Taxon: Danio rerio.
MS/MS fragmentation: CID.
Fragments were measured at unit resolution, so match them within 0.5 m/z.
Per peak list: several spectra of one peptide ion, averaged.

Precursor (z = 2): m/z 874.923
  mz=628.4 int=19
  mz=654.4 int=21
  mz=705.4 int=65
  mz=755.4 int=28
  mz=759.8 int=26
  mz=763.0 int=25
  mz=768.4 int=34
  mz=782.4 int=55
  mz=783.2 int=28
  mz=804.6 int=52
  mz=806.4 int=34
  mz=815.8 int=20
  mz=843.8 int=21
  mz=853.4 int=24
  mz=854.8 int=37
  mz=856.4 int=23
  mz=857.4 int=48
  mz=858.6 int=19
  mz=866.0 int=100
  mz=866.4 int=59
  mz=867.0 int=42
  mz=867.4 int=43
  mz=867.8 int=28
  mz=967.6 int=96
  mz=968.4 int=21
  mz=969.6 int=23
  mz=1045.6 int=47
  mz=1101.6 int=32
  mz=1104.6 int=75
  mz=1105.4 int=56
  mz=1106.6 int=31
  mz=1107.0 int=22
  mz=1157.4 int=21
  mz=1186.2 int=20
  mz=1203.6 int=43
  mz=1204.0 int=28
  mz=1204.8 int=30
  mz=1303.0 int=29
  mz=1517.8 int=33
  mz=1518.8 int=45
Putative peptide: GQTC[Carbamidomethyl]VVHYVGSLTDGR
Confidence in the match: 0.99
Mods: carbamidomethylation on C4; Chemical formula: C73H117N23O25S; Theoretical neutral mass: 1747.8312 Da; Matched intensity: 43%; Backbone bonds with an ion: 7 of 15; Stretches of unproven order: G1-V5, S11-D14, G15-R16
Identified fragments: b6-NH3 628.4 | y7 705.4 | b7 782.4 | y8 804.6 | p-H2O^2 866.0 | y9 967.6 | y9+i 968.4 | b10 1101.6 | y10 1104.6 | y10+i 1105.4 | y11 1203.6 | b14 1517.8